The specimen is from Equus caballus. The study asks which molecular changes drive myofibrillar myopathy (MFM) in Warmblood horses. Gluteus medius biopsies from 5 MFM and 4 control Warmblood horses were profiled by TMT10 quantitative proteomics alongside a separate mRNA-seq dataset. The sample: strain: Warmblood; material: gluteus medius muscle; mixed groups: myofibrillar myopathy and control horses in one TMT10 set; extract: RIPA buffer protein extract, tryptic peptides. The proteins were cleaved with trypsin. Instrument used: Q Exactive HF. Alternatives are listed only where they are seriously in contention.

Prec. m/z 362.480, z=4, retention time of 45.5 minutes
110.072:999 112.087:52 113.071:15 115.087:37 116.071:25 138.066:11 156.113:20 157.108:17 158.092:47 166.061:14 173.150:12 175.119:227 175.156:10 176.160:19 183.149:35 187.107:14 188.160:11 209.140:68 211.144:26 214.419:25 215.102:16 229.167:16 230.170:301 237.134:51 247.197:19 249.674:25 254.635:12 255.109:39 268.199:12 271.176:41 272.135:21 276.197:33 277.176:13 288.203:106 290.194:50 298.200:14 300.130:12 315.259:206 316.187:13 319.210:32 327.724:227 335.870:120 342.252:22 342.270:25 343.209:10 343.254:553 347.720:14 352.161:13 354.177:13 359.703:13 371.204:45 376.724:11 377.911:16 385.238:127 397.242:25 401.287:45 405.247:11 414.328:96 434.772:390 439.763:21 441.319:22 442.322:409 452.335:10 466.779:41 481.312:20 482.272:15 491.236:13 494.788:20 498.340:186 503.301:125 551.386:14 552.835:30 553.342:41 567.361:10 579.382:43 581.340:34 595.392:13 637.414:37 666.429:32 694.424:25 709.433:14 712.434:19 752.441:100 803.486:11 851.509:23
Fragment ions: [(175.12, "y(1)"), (288.20, "y(2)"), (401.29, "y(3)"), (498.34, "y(4)"), (249.67, "y(4)^2+"), (327.72, "y(5)^2+"), (385.24, "y(6)^2+"), (434.77, "y(7)^2+"), (503.30, "y(8)^2+"), (335.87, "y(8)^3+"), (552.84, "y(9)^2+"), (343.25, "b(1)"), (442.32, "b(2)"), (579.38, "b(3)"), (290.19, "b(3)^2+"), (397.24, "b(5)^2+"), (157.11, "y(1)-H2O"), (158.09, "y(1)-NH3"), (271.18, "y(2)-NH3"), (481.31, "y(4)-NH3"), (637.41, "y(5)-NH3"), (319.21, "y(5)-NH3^2+"), (752.44, "y(6)-NH3"), (376.72, "y(6)-NH3^2+"), (851.51, "y(7)-NH3"), (494.79, "y(8)-NH3^2+"), (466.78, "b(6)-NH3^2+"), (315.26, "a(1)"), (414.33, "a(2)"), (551.39, "a(3)"), (183.15, "int(PI-CO)"), (187.11, "int(VD-CO)"), (209.14, "int(VH-CO)"), (211.14, "int(PI)"), (215.10, "int(VD)"), (237.13, "int(VH)"), (272.14, "int(DR)"), (352.16, "int(HVD)"), (371.20, "int(VDR)"), (482.27, "int(DRPI)"), (110.07, "imm. H"), (112.09, "imm. R-NH3"), (230.17, "tag ion"), (553.34, "y(9)^2+ isotope")]
Candidate: [TMT6plex]-LVHVDRPILR
How sure: very strong, 99%
Runners-up: none
Formula: C63[13C]4H116N19[15N]O15; Intensity explained: 87%; Cleavages seen: 9 of 9; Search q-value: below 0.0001; Protein: Aspartyl aminopeptidase (DNPEP, F6WT76); Protein positions: 239-248; Taxon: Equus caballus; Observed mass: 1445.891 Da; Stretches of unproven order: none